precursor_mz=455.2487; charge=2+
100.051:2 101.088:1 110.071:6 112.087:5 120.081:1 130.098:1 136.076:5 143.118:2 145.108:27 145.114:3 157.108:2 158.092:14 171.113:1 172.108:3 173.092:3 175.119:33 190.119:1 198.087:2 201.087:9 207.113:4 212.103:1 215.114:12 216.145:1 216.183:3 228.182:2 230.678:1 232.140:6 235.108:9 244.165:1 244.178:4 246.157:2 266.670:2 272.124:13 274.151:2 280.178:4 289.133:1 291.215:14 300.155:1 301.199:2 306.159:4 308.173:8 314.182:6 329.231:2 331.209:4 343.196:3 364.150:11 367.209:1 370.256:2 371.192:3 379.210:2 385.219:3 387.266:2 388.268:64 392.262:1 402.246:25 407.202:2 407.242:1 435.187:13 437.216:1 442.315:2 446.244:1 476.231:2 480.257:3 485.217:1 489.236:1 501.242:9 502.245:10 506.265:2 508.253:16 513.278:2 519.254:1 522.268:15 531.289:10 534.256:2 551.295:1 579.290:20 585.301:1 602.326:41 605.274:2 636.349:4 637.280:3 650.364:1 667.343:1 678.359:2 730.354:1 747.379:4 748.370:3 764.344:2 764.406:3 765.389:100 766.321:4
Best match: (itraq4)-YAEAVGR (prob. 0.99)
Mods: an iTRAQ 4-plex tag on the N-terminus
Backbone bonds with an ion: 6 of 6
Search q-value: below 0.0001
Species: Mus musculus
Neutral mass: 908.483 Da
Residues the ladder does not order: none
Peak annotations:
175.12,y1
232.14,y2
331.21,y3
402.25,y4
531.29,y5
602.33,y6
308.17,b1
379.21,b2
508.25,b3
579.29,b4
678.36,b5
157.11,y1-H2O
158.09,y1-NH3
215.11,y2-NH3
314.18,y3-NH3
385.22,y4-NH3
513.28,y5-H2O
585.30,y6-NH3
280.18,a1
480.26,a3
551.30,a4
650.36,a5
446.24,precursor-H2O(2+)
272.12,AEA internal
300.16,EAV internal
371.19,AEAV internal
112.09,Imm-R-NH3
136.08,Imm-Y
145.11,intact tag

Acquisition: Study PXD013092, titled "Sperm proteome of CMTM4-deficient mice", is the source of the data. The sample was taken from Mus musculus. Conditions of this sample: material: sperm; itraq mix: Cmtm4 knockout and wild type. Digestion enzyme: trypsin. The experiment used Q Exactive as its mass spectrometer.